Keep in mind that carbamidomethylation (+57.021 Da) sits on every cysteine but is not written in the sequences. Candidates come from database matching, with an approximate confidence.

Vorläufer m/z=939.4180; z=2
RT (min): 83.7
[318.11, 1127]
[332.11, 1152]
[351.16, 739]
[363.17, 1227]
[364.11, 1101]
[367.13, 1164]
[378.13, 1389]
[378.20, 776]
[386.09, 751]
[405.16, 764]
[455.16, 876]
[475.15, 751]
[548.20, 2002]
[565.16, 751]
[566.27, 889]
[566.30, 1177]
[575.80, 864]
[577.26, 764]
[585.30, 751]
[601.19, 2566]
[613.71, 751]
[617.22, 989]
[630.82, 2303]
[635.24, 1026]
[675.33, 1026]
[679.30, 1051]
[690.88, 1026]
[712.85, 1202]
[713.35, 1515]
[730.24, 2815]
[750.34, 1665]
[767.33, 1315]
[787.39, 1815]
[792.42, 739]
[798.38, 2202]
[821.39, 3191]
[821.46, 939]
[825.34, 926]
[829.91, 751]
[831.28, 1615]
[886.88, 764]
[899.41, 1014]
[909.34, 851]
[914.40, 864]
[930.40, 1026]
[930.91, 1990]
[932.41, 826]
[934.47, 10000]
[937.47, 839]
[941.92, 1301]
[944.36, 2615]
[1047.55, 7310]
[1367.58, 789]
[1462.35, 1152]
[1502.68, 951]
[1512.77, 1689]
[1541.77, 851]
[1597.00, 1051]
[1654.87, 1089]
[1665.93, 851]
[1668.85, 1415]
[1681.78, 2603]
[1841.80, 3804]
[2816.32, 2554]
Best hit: FPGTSLM[Oxidation]AILTEM[Oxidation]STSC 0.90
PTMs: oxidation on M7 and oxidation on M13; Mass error: -2.2 ppm; Explained intensity: 42%; Bond coverage: 7 of 16; Source protein: Liver-enriched gene 1, tandem duplicate 1 (leg1.1, A0A6P6M1F4)
Annotation:
[318.11, 1127] <unassigned>
[332.11, 1152] <unassigned>
[351.16, 739] <unassigned>
[363.17, 1227] <unassigned>
[364.11, 1101] <EM[Oxidation]S internal>
[367.13, 1164] <y_3>
[378.13, 1389] <TEM[Oxidation] internal>
[378.20, 776] <unassigned>
[386.09, 751] <unassigned>
[405.16, 764] <unassigned>
[455.16, 876] <unassigned>
[475.15, 751] <unassigned>
[548.20, 2002] <unassigned>
[565.16, 751] <unassigned>
[566.27, 889] <unassigned>
[566.30, 1177] <unassigned>
[575.80, 864] <unassigned>
[577.26, 764] <unassigned>
[585.30, 751] <b_6-H2O>
[601.19, 2566] <y_5>
[613.71, 751] <unassigned>
[617.22, 989] <unassigned>
[630.82, 2303] <unassigned>
[635.24, 1026] <unassigned>
[675.33, 1026] <unassigned>
[679.30, 1051] <unassigned>
[690.88, 1026] <unassigned>
[712.85, 1202] <unassigned>
[713.35, 1515] <unassigned>
[730.24, 2815] <y_6>
[750.34, 1665] <b_7>
[767.33, 1315] <unassigned>
[787.39, 1815] <unassigned>
[792.42, 739] <unassigned>
[798.38, 2202] <unassigned>
[821.39, 3191] <b_8>
[821.46, 939] <unassigned>
[825.34, 926] <unassigned>
[829.91, 751] <unassigned>
[831.28, 1615] <y_7>
[886.88, 764] <unassigned>
[899.41, 1014] <unassigned>
[909.34, 851] <unassigned>
[914.40, 864] <unassigned>
[930.40, 1026] <parent-H2O²⁺>
[930.91, 1990] <parent-NH3²⁺>
[932.41, 826] <unassigned>
[934.47, 10000] <b_9>
[937.47, 839] <unassigned>
[941.92, 1301] <unassigned>
[944.36, 2615] <y_8>
[1047.55, 7310] <b_10>
[1367.58, 789] <unassigned>
[1462.35, 1152] <unassigned>
[1502.68, 951] <unassigned>
[1512.77, 1689] <unassigned>
[1541.77, 851] <unassigned>
[1597.00, 1051] <unassigned>
[1654.87, 1089] <unassigned>
[1665.93, 851] <unassigned>
[1668.85, 1415] <unassigned>
[1681.78, 2603] <b_16-H2O>
[1841.80, 3804] <unassigned>
[2816.32, 2554] <unassigned>

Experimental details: The proteins were cleaved with trypsin. Tandem mass spectra were obtained on timsTOF Pro.